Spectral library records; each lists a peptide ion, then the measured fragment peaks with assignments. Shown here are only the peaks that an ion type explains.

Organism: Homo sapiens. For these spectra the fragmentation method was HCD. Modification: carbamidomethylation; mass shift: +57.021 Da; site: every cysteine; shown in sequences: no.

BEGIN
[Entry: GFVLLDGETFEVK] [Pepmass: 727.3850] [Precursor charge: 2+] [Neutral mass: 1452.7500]
idx, M/Z, Height, Ion
1, 120.081, 506, imm. F
2, 129.103, 171, y(1)-18
3, 130.087, 142, y(1)-17
4, 147.113, 156, y(1)
5, 177.103, 812, a(2)
6, 185.165, 207, internal VL-28
7, 199.181, 117, internal LL-28
8, 205.098, 929, b(2)
9, 213.160, 133, internal VL
10, 221.128, 53, internal TF-28
11, 227.176, 55, internal LL
12, 246.182, 190, y(2)
13, 249.124, 51, internal TF
14, 277.119, 61, internal FE
15, 304.166, 999, b(3)
16, 357.215, 110, y(3)-18
17, 375.223, 76, y(3)
18, 378.168, 56, internal ETF
19, 389.255, 117, a(4)
20, 417.251, 186, b(4)
21, 522.291, 84, y(4)
22, 623.339, 120, y(5)
23, 809.404, 290, y(7)
24, 906.420, 54, y(8)-18
25, 924.432, 420, y(8)
26, 1037.518, 232, y(9)
27, 1150.605, 84, y(10)
END
P(correct): 99%

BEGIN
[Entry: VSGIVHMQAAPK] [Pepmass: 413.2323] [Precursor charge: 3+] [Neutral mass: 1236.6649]
idx, M/Z, Height, Ion
1, 110.072, 355, imm. H
2, 129.103, 569, y(1)-18
3, 130.087, 237, y(1)-17
4, 147.114, 458, y(1)
5, 159.114, 266, a(2)
6, 187.109, 147, b(2)
7, 226.156, 256, y(2)-18
8, 244.168, 999, y(2)
9, 258.146, 235, internal SGI
10, 315.205, 73, y(3)
11, 386.244, 62, y(4)
12, 391.705, 372, y(7)^2
13, 441.239, 180, y(8)^2
14, 514.305, 70, y(5)
15, 526.294, 81, y(10)^2
16, 569.809, 225, y(11)^2
17, 645.342, 232, y(6)
18, 782.402, 256, y(7)
19, 881.466, 96, y(8)
END
P(correct): 99%

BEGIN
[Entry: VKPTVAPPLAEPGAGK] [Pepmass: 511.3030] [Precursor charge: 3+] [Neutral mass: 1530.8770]
idx, M/Z, Height, Ion
1, 102.056, 224, imm. E
2, 129.103, 999, y(1)-18
3, 130.087, 226, y(1)-17
4, 147.114, 345, y(1)
5, 204.135, 139, y(2)
6, 211.145, 254, b(2)-17
7, 226.120, 200, internal PGA
8, 228.171, 92, b(2)
9, 280.167, 139, internal PTV-18
10, 282.184, 145, internal PLA
11, 298.177, 149, internal PTV
12, 332.195, 79, y(4)
13, 347.220, 218, b(7)^2
14, 369.216, 187, internal PTVA
15, 411.236, 134, y(9)-18^2
16, 420.238, 152, y(9)^2
17, 429.248, 777, y(5)
18, 468.764, 395, y(10)^2
19, 508.280, 73, internal PPLAE
20, 540.283, 75, y(6)-18
21, 596.381, 175, b(6)
22, 629.329, 231, y(7)
23, 742.411, 101, y(8)
24, 839.467, 231, y(9)
25, 936.521, 124, y(10)
END
P(correct): 99%

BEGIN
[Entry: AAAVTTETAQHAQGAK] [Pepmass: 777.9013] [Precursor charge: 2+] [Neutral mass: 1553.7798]
idx, M/Z, Height, Ion
1, 110.072, 54, imm. H
2, 115.088, 87, a(2)
3, 129.103, 91, y(1)-18
4, 130.088, 71, y(1)-17
5, 143.082, 272, b(2)
6, 143.119, 140, internal AV-28
7, 147.114, 122, y(1)
8, 171.114, 49, internal AV
9, 201.126, 53, y(2)-17
10, 214.120, 999, b(3)
11, 242.152, 47, internal AAV
12, 254.152, 47, internal AVT-18
13, 272.162, 30, internal AVT
14, 275.173, 240, y(3)
15, 285.193, 361, a(4)
16, 313.189, 227, b(4)
17, 343.200, 51, internal AAVT
18, 396.228, 82, b(5)-18
19, 403.232, 135, y(4)
20, 414.238, 110, b(5)
21, 474.271, 163, y(5)
22, 497.273, 61, b(6)-18
23, 571.288, 97, y(11)^2
24, 611.328, 256, y(6)
25, 612.811, 46, y(12)-18^2
26, 621.810, 305, y(12)^2
27, 671.341, 142, y(13)^2
28, 706.858, 158, y(14)^2
29, 722.361, 55, y(7)-17
30, 739.391, 133, y(7)
31, 742.389, 27, y(15)^2
32, 768.891, 145, parent-18^2
33, 769.388, 199, parent-17^2
34, 810.426, 245, y(8)
35, 911.475, 409, y(9)
36, 1040.517, 257, y(10)
37, 1123.561, 48, y(11)-18
38, 1141.565, 394, y(11)
39, 1224.602, 30, y(12)-18
40, 1242.613, 524, y(12)
41, 1280.634, 55, b(13)
42, 1341.680, 55, y(13)
END
P(correct): 99%

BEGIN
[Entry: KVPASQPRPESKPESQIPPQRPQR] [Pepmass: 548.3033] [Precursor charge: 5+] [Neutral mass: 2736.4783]
idx, M/Z, Height, Ion
1, 175.119, 113, y(1)
2, 210.160, 101, b(2)-18
3, 228.170, 144, b(2)
4, 256.129, 94, internal PAS
5, 431.237, 123, y(7)-17^2
6, 439.751, 417, y(7)^2
7, 478.259, 338, y(12)^3
8, 496.293, 112, y(8)^2
9, 502.870, 133, y(22)^5
10, 503.070, 184, y(22)^5 M+1
11, 503.270, 155, y(22)^5 M+2
12, 503.471, 78, y(22)^5 M+3
13, 560.322, 95, y(9)^2
14, 603.838, 526, y(10)^2
15, 668.360, 211, y(11)^2
16, 695.385, 139, internal PRPESK
17, 709.718, 412, y(18)^3
18, 716.886, 708, y(12)^2
19, 752.406, 95, y(19)^3
20, 781.415, 999, y(20)^3
21, 805.094, 961, y(21)^3
22, 837.444, 86, y(22)^3
23, 861.468, 180, y(7)-17
24, 878.494, 120, y(7)
25, 937.498, 113, y(16)^2
END
P(correct): 99%